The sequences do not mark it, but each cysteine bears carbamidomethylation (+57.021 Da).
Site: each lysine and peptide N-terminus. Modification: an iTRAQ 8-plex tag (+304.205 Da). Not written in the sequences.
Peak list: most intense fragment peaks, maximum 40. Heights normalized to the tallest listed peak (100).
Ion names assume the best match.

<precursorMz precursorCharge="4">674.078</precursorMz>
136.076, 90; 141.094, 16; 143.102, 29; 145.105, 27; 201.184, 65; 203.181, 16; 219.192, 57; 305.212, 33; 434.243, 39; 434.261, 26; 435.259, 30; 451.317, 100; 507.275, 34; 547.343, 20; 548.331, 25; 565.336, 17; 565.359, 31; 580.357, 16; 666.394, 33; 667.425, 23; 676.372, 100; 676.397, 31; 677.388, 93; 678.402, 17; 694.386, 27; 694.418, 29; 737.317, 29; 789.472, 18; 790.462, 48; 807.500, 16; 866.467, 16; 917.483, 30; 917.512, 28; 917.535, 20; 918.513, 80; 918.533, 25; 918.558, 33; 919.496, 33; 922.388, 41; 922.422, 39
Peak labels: y(1) at 451.317, y(2) at 580.357, y(4) at 807.500, b(2) at 507.275, b(4) at 737.317, b(6) at 922.422, y(3)-H2O at 676.397, y(3)-NH3 at 677.388, y(4)-H2O at 789.472, y(4)-NH3 at 790.462, tag ion at 305.212
Assignment: SDN[+0.9840]DGQMTTVTTMQAINEK [0.70]; or none of these [0.30]
Precursor neutral mass: 2692.283 Da

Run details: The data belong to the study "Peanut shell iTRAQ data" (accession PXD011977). The analysed material came from Arachis hypogaea. Sample details: run type: fraction series; material: shell; extract: high-pH reversed-phase peptide fraction; itraq channels: mixed treatment conditions. The peptides come from proteins digested with trypsin. MS used: TripleTOF 5600.